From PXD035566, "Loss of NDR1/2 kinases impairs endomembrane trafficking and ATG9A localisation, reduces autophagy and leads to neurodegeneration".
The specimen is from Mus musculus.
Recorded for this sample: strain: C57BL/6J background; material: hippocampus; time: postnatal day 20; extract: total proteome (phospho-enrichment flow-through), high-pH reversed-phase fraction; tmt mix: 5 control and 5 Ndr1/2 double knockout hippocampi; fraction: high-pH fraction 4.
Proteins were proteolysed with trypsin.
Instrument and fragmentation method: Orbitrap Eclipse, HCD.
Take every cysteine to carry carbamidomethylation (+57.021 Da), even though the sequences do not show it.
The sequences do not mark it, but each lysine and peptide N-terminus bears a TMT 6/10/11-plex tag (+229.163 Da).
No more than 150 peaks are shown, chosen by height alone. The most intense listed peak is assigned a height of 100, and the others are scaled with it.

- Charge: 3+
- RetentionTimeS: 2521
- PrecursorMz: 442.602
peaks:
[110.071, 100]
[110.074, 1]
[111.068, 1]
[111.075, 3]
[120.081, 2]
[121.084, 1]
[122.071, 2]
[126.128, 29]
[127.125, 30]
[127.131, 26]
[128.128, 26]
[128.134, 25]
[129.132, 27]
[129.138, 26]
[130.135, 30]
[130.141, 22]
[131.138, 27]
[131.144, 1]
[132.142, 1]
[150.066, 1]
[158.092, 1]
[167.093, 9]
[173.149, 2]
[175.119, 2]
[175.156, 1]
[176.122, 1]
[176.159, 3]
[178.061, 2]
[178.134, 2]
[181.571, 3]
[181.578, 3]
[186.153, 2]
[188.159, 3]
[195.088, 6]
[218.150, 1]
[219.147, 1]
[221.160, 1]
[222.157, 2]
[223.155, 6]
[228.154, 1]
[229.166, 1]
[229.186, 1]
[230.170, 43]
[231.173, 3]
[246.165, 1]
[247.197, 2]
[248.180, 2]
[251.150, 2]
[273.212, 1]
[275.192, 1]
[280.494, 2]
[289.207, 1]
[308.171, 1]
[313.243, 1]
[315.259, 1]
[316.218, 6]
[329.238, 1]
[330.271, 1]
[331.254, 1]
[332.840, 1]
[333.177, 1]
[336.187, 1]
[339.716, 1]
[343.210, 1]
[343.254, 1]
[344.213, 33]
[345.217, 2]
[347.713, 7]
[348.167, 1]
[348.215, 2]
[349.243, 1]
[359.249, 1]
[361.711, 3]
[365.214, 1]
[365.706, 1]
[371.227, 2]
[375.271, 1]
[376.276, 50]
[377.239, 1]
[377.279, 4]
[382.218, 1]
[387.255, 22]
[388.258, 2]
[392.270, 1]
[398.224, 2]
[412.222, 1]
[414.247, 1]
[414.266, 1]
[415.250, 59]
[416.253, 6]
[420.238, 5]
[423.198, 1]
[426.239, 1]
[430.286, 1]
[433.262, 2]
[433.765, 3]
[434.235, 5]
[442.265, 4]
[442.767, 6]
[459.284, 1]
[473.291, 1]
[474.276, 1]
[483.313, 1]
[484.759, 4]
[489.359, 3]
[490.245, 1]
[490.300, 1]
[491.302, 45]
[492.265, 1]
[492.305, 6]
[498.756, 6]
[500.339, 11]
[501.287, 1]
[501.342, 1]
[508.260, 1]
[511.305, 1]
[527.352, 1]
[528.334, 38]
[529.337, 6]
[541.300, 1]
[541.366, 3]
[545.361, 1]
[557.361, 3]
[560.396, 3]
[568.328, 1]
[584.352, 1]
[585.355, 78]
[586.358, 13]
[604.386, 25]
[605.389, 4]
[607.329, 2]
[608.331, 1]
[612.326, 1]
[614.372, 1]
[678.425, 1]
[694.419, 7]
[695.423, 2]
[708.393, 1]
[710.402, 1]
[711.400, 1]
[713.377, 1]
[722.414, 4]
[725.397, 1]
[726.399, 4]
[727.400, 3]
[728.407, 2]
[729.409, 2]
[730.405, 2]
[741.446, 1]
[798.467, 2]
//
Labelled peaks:
110.071 → Imm-H
111.075 → Imm-H M+1
126.128 → reporter ion
127.125 → reporter ion
127.131 → reporter ion
128.128 → reporter ion
128.134 → reporter ion
129.132 → reporter ion
129.138 → reporter ion
130.135 → reporter ion
130.141 → reporter ion
131.138 → reporter ion
131.144 → reporter ion
132.142 → reporter ion M+1
167.093 → internal-GH-CO
195.088 → internal-GH
223.155 → internal-HI-CO
230.170 → cleaved tag
231.173 → cleaved tag M+1
251.150 → internal-HI
308.171 → internal-LGH
316.218 → a1
344.213 → b1
345.217 → b1 M+1
359.249 → y1-NH3
361.711 → b5^2+
371.227 → y4^2+
376.276 → y1
377.279 → y1 M+1
387.255 → a2
388.258 → a2 M+1
398.224 → b2-NH3
415.250 → b2
416.253 → b2 M+1
423.198 → internal-GHID
473.291 → y2-H2O
474.276 → y2-NH3
491.302 → y2
492.305 → y2 M+1
500.339 → a3
501.342 → a3 M+1
511.305 → b3-NH3
528.334 → b3
529.337 → b3 M+1
557.361 → a4
568.328 → b4-NH3
585.355 → b4
586.358 → b4 M+1
604.386 → y3
605.389 → y3 M+1
694.419 → a5
695.423 → a5 M+1
722.414 → b5
741.446 → y4
798.467 → y5
First choice: NALGHIDK [0.99]
Mods: only the fixed ones
Molecular formula: C53[13C]8H102N14[15N]2O16
Calculated mass: 1324.7869 Da
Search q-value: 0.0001
Species: Mus musculus